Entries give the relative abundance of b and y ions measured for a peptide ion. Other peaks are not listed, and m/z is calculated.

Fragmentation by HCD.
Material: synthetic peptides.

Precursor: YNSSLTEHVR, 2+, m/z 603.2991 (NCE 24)
175.119 15 y1
274.187 9 y2
278.114 66 b2
365.146 17 b3
377.714 3 y6 2+
411.246 16 y3
421.230 5 y7 2+
452.178 5 b4
464.746 47 y8 2+
521.767 47 y9 2+
540.289 20 y4
565.262 4 b5
641.337 63 y5
666.309 1 b6
754.421 31 y6
795.352 2 b7
841.453 39 y7
928.485 100 y8
932.411 6 b8
1031.479 7 b9
1042.528 12 y9

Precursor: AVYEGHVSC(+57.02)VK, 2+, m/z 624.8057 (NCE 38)
147.113 60 y1
171.113 53 b2
246.181 24 y2
334.176 8 b3
365.189 15 y6 2+
393.700 18 y7 2+
406.212 22 y3
458.221 7 y8 2+
493.244 100 y4
539.753 16 y9 2+
592.312 57 y5
657.299 14 b6
729.371 20 y6
756.367 6 b7
786.393 53 y7
915.435 34 y8
1078.499 29 y9

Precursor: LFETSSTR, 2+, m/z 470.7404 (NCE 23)
261.160 44 b2
276.167 2 y2
340.664 2 y6 2+
363.199 4 y3
390.202 9 b3
414.198 10 y7 2+
450.231 11 y4
491.250 2 b4
551.278 33 y5
680.321 100 y6
827.389 19 y7

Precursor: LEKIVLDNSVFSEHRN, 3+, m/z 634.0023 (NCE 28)
133.061 13 y1
213.614 6 y3 2+
243.134 20 b2
289.162 9 y2
321.651 8 y5 2+
371.229 16 b3
395.186 37 y6 2+
426.221 22 y3
444.720 10 y7 2+
463.271 5 b8 2+
484.313 31 b4
488.236 6 y8 2+
506.787 16 b9 2+
545.257 20 y9 2+
555.263 11 y4
583.381 14 b5
602.771 22 y10 2+
642.295 45 y5
659.313 46 y11 2+
696.465 6 b6
708.847 91 y12 2+
765.389 78 y13 2+
789.364 100 y6
811.492 7 b7
829.436 57 y14 2+
884.473 3 b15 2+
888.432 14 y7
893.958 8 y15 2+
925.535 4 b8
975.464 5 y8
1012.567 19 b9
1089.507 3 y9
1111.636 8 b10
1204.534 7 y10
1317.618 3 y11

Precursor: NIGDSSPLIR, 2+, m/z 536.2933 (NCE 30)
175.119 4 y1
228.134 19 b2
285.156 2 b3
479.272 2 y9 2+
498.340 7 y4
585.372 5 y5
672.404 17 y6
787.431 9 y7
844.452 100 y8

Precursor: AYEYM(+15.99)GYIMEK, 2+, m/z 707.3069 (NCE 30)
147.113 23 y1
235.108 100 b2
276.155 17 y2
364.150 37 b3
407.196 55 y3
444.204 6 y7 2+
520.280 33 y4
525.735 16 y8 2+
527.214 6 b4
590.257 2 y9 2+
671.788 4 y10 2+
674.249 2 b5
683.343 11 y5
731.271 2 b6
740.365 85 y6
887.400 54 y7
894.334 4 b7
1007.418 1 b8
1050.464 80 y8
1179.506 64 y9
1342.569 1 y10

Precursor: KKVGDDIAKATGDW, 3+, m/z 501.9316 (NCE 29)
129.102 29 b2 2+
205.097 68 y1
257.197 7 b2
264.661 2 b5 2+
320.124 15 y2
322.174 14 b6 2+
356.266 5 b3
377.146 2 y3
378.716 6 b7 2+
414.235 1 b8 2+
478.193 2 y4
478.282 4 b9 2+
513.801 8 b10 2+
528.314 5 b5
564.325 8 b11 2+
592.835 10 b12 2+
643.341 19 b6
650.349 100 b13 2+
677.325 9 y6
688.346 3 y13 2+
748.362 23 y7
756.425 5 b7
827.462 7 b8
861.446 2 y8
955.557 2 b9

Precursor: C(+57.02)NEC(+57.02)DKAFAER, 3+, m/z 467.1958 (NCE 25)
175.119 17 y1
188.103 3 y3 2+
261.637 19 y4 2+
275.081 24 b2
297.156 8 y5 2+
304.162 15 y2
361.203 21 y6 2+
375.199 84 y3
404.123 15 b3
418.717 16 y7 2+
439.660 14 b7 2+
498.732 62 y8 2+
513.194 2 b8 2+
522.267 100 y4
563.253 94 y9 2+
564.154 4 b4
593.304 63 y5
620.275 76 y10 2+
679.181 10 b5
721.399 4 y6
807.276 3 b6
836.426 3 y7
878.313 3 b7
996.457 1 y8